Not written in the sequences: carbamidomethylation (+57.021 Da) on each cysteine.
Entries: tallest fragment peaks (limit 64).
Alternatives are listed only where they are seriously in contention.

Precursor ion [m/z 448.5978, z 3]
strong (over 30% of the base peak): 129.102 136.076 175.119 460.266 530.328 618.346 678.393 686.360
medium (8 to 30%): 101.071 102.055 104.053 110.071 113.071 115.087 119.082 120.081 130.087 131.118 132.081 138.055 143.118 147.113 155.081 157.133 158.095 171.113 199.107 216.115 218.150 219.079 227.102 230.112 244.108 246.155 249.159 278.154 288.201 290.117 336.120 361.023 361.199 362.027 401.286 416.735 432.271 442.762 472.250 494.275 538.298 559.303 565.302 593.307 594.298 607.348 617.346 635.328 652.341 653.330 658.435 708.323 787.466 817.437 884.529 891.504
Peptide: RFGVPEKEILR
Estimated confidence: almost certain
Not ruled out: none close
Elemental formula: C61H102N18O16
Calculated monoisotopic mass: 1342.7721 Da
Precursor error: -0.4 ppm
Intensity explained: 31%
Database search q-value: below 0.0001
Interpreted peaks:
ion	m/z
imm. E	102.055
imm. F	120.081
y1-17	158.095
y1	175.119
y2	288.201
b3	361.199
y3	401.286
a4	432.271
y7(2+)	442.762
b4	460.266
b8(2+)	472.250
y4	530.328
b6	686.360
y6	787.466

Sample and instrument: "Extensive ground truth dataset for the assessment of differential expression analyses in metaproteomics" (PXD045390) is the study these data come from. Digestion was done with trypsin. Peptides were fragmented with HCD and the spectra were recorded on Orbitrap Exploris 480.